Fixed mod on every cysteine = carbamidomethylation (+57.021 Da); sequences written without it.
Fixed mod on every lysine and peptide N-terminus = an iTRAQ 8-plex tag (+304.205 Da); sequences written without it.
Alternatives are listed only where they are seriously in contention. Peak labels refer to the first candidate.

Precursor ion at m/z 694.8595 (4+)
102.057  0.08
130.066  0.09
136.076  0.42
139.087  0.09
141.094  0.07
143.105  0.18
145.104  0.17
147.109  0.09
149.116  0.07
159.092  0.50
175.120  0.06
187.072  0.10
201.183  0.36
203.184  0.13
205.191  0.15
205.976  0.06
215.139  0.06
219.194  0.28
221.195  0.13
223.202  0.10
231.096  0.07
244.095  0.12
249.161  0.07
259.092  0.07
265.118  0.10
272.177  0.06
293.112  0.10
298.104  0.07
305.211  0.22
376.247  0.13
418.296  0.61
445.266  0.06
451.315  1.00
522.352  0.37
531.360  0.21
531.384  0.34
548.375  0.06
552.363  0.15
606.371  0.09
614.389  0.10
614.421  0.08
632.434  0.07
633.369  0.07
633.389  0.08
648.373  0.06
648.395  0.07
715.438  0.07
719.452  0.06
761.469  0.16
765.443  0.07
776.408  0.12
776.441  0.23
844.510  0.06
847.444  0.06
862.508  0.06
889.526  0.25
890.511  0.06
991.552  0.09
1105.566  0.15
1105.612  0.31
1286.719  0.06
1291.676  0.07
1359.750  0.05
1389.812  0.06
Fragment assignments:
y1 451.32
b1 418.30
immonium W 159.09
immonium Y 136.08
y2 522.35
b2 531.38
b7 1105.61
intact tag 305.21
b4 761.47
EG internal 187.07
YE-28 internal 265.12
YE internal 293.11
b6 991.55
y3-17 633.39
b3-18 614.42
TE internal 231.10
b8 1291.68
EE internal 259.09
y4 765.44
b3 632.43
b5 862.51
b5-18 844.51
LT internal 215.14
Possible sequences:
- LLTETENWLYEEGEDQAK (0.99)
PTMs: only the fixed ones
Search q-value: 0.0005
From protein: Heat shock protein 105 kDa (HSPA4L, A0ABI7YCK3)
Protein positions: 690-707
Observed mass: 2775.409 Da

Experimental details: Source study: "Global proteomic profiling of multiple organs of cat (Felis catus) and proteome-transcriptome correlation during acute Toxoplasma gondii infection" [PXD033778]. Sample species: Felis catus. Experimental condition: time: 7 days post-infection. Proteolysis: trypsin. Acquisition instrument: TripleTOF 5600.